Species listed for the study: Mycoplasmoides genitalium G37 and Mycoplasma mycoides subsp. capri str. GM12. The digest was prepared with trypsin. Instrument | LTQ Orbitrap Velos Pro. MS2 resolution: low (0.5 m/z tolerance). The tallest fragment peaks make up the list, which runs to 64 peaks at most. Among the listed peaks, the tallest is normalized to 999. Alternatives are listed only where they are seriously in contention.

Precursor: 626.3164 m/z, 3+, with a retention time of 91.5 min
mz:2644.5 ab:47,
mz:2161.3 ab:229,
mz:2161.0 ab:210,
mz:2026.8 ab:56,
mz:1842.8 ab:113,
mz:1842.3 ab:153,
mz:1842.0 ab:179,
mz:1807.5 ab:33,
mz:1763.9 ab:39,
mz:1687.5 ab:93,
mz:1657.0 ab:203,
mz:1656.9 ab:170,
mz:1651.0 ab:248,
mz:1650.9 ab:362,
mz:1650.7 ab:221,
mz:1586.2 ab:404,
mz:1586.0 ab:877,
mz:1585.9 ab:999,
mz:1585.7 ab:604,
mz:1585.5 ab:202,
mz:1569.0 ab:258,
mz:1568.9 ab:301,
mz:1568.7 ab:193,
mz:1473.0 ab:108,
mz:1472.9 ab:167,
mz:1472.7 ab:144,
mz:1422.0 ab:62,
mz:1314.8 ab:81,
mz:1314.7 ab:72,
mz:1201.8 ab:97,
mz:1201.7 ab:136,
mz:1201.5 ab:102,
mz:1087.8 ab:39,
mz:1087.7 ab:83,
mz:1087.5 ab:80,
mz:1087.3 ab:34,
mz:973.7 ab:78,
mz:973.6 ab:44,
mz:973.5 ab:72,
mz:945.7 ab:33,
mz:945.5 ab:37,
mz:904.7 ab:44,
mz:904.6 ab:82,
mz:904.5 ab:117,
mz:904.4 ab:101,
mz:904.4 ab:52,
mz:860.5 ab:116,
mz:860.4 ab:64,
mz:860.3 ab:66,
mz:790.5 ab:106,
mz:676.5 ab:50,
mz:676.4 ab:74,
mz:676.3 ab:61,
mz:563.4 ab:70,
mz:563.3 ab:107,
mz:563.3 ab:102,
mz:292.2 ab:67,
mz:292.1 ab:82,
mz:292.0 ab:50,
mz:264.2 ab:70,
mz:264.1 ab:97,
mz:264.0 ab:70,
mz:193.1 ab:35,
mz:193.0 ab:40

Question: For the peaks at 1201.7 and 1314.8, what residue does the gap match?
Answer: Peak-to-peak difference 113.1; matches leucine or isoleucine (L/I), residue mass 113.1.

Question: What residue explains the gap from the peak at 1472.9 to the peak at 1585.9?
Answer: The gap is 113.0, which matches leucine or isoleucine (L/I), residue mass 113.1.

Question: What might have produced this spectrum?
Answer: [Carbamidomethyl]-YAIGHFNINNLEWTK, probability 90%

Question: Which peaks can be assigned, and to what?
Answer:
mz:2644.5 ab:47 n/a,
mz:2161.3 ab:229 n/a,
mz:2161.0 ab:210 n/a,
mz:2026.8 ab:56 n/a,
mz:1842.8 ab:113 n/a,
mz:1842.3 ab:153 n/a,
mz:1842.0 ab:179 n/a,
mz:1807.5 ab:33 n/a,
mz:1763.9 ab:39 n/a,
mz:1687.5 ab:93 n/a,
mz:1657.0 ab:203 y14,
mz:1656.9 ab:170 n/a,
mz:1651.0 ab:248 n/a,
mz:1650.9 ab:362 n/a,
mz:1650.7 ab:221 n/a,
mz:1586.2 ab:404 n/a,
mz:1586.0 ab:877 n/a,
mz:1585.9 ab:999 y13,
mz:1585.7 ab:604 n/a,
mz:1585.5 ab:202 n/a,
mz:1569.0 ab:258 n/a,
mz:1568.9 ab:301 y13-17,
mz:1568.7 ab:193 n/a,
mz:1473.0 ab:108 n/a,
mz:1472.9 ab:167 y12,
mz:1472.7 ab:144 n/a,
mz:1422.0 ab:62 n/a,
mz:1314.8 ab:81 b11,
mz:1314.7 ab:72 n/a,
mz:1201.8 ab:97 n/a,
mz:1201.7 ab:136 b10,
mz:1201.5 ab:102 n/a,
mz:1087.8 ab:39 n/a,
mz:1087.7 ab:83 b9,
mz:1087.5 ab:80 n/a,
mz:1087.3 ab:34 n/a,
mz:973.7 ab:78 b8,
mz:973.6 ab:44 n/a,
mz:973.5 ab:72 n/a,
mz:945.7 ab:33 n/a,
mz:945.5 ab:37 n/a,
mz:904.7 ab:44 n/a,
mz:904.6 ab:82 n/a,
mz:904.5 ab:117 y7,
mz:904.4 ab:101 n/a,
mz:904.4 ab:52 n/a,
mz:860.5 ab:116 b7,
mz:860.4 ab:64 n/a,
mz:860.3 ab:66 n/a,
mz:790.5 ab:106 y6,
mz:676.5 ab:50 n/a,
mz:676.4 ab:74 y5,
mz:676.3 ab:61 n/a,
mz:563.4 ab:70 n/a,
mz:563.3 ab:107 y4,
mz:563.3 ab:102 n/a,
mz:292.2 ab:67 n/a,
mz:292.1 ab:82 b2,
mz:292.0 ab:50 n/a,
mz:264.2 ab:70 n/a,
mz:264.1 ab:97 a2,
mz:264.0 ab:70 n/a,
mz:193.1 ab:35 n/a,
mz:193.0 ab:40 a1